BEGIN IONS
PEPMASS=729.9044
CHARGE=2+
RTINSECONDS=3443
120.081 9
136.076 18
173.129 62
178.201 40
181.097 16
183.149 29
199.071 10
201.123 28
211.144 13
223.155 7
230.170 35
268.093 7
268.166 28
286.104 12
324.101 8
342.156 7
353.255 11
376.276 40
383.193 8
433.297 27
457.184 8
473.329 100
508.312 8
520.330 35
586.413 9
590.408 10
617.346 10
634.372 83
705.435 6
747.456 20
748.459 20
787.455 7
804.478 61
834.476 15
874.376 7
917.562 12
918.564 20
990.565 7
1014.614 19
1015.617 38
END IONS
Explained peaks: 376.28 -> y(1), 433.30 -> y(2), 520.33 -> y(3), 634.37 -> y(4), 747.46 -> y(5), 804.48 -> y(6), 917.56 -> y(7), 1014.61 -> y(8), 201.12 -> b(2), 617.35 -> y(4)-NH3, 787.46 -> y(6)-NH3, 173.13 -> a(2), 183.15 -> int. PL-CO, 211.14 -> int. PL, 268.17 -> int. PLG, 383.19 -> int. DPLG, 230.17 -> intact tag
Candidate: SLEDPLGINSGK(tmt)
Assignment confidence: firm
PTMs: a TMT 6/10/11-plex tag on K12
Molecular formula: C60[13C]4H108N15[15N]O22
Monoisotopic mass: 1457.7929 Da
Error: +0.9 ppm
Intensity explained: 57%
Cleavages seen: 9 of 11
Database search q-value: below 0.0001
Species: Mus musculus

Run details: Sample species: Mus musculus. Recorded for this sample: run type: fraction series; material: liver; genotype: Hlcs floxed; time: 24 h fasted; tmt mix: eGFP-injected control and iCre-injected Hlcs liver knockout; fraction: 17. Proteolysis was carried out with trypsin. The peptide ions were fragmented by HCD; the mass spectrometer was Orbitrap Fusion Lumos.